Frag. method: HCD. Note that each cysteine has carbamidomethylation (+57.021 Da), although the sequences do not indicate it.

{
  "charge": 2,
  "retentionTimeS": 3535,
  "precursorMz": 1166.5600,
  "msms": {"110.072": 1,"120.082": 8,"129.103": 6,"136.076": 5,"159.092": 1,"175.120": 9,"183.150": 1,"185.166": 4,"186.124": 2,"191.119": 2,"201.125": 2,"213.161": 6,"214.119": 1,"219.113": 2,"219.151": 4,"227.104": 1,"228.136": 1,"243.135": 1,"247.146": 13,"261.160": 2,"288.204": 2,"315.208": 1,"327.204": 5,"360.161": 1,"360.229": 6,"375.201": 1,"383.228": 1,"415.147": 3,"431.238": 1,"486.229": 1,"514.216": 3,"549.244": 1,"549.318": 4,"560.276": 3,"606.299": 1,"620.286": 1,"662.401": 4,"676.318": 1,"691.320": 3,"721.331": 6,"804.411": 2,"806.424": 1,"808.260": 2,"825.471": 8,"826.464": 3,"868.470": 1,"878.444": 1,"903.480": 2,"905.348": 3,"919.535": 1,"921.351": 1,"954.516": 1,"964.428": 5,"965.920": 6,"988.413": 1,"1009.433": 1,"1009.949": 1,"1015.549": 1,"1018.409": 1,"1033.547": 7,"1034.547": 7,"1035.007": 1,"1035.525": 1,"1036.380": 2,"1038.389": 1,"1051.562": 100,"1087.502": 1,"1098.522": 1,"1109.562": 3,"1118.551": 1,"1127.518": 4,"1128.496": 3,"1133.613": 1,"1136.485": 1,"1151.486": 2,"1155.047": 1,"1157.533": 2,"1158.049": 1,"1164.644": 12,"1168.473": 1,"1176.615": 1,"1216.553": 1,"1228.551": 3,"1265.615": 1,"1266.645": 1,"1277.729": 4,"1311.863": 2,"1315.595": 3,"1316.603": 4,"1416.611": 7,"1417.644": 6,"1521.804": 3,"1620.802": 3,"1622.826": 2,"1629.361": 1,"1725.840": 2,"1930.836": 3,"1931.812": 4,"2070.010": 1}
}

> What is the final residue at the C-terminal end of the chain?
R (arginine).

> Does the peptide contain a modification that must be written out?
Yes, list oxidation on M3.

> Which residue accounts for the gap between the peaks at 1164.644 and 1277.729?
Between the peaks lies a gap of 113.085, matching leucine or isoleucine (L/I), for which the residue mass is 113.084.

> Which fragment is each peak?
- 175.120: y(1) +R
- 288.204: y(2) +I
- 549.318: y(4) +NF
- 662.401: y(5) +L
- 825.471: y(6) +Y
- 954.516: y(7) +E
- 1051.562: y(8) +P
- 1164.644: y(9) +I
- 1277.729: y(10) +L
- 261.160: b(2) +FI
- 1168.473: b(9)
- 1033.547: y(8)-H2O
- 1034.547: y(8)-NH3
- 1158.049: precursor-NH3^2
- 227.104: internal PE
- 228.136: internal LN
- 243.135: internal EL
- 120.082: Imm-F
- 136.076: Imm-Y

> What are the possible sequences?
FIM(ox)DNCEELIPEYLNFIR (0.99)

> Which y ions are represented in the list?
y1, y2, y4, y5, y6, y7, y8, y9 and y10.

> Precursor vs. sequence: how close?
The calculated m/z is 1166.5530, so the error is +6.0 ppm.